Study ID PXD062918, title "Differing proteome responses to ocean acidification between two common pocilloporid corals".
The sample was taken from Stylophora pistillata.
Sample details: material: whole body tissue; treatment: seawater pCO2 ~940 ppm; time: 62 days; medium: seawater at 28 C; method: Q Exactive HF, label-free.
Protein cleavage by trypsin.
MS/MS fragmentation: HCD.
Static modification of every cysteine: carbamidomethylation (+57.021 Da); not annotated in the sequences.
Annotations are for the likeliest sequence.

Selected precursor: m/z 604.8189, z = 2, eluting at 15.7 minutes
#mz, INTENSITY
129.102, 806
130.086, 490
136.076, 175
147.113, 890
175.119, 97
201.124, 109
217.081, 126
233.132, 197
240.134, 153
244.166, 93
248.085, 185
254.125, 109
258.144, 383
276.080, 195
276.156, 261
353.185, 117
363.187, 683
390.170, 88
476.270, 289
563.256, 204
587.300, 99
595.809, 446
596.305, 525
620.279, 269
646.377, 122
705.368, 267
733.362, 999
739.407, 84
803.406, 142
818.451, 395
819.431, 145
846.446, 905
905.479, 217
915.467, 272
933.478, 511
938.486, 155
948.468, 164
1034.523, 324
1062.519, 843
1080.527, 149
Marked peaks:
- y_1 +K, 147.113
- y_2 +E, 276.156
- y_3 +S, 363.187
- y_4 +L, 476.270
- y_6 +GI, 646.377
- y_8 +YE, 938.486
- b_4, 563.256
- b_5 +G, 620.279
- b_6 +I, 733.362
- b_7 +L, 846.446
- b_8 +S, 933.478
- b_9 +E, 1062.519
- y_1-H2O, 129.102
- y_1-NH3, 130.086
- y_2-H2O, 258.144
- b_2-NH3, 254.125
- b_8-H2O, 915.467
- a_6, 705.368
- a_7, 818.451
- a_8, 905.479
- a_9, 1034.523
- precursor-H2O++, 595.809
- precursor-NH3++, 596.305
- int LS, 201.124
- int SE, 217.081
- imm. Y, 136.076
ID: NRYEGILSEK (secure, 99%)
Precursor mass error: +2.9 ppm | Intensity explained: 85% | Bonds covered: 7 of 9 | Neutral mass: 1207.623 Da | Order taken from the database: N1-R2, Y3-E4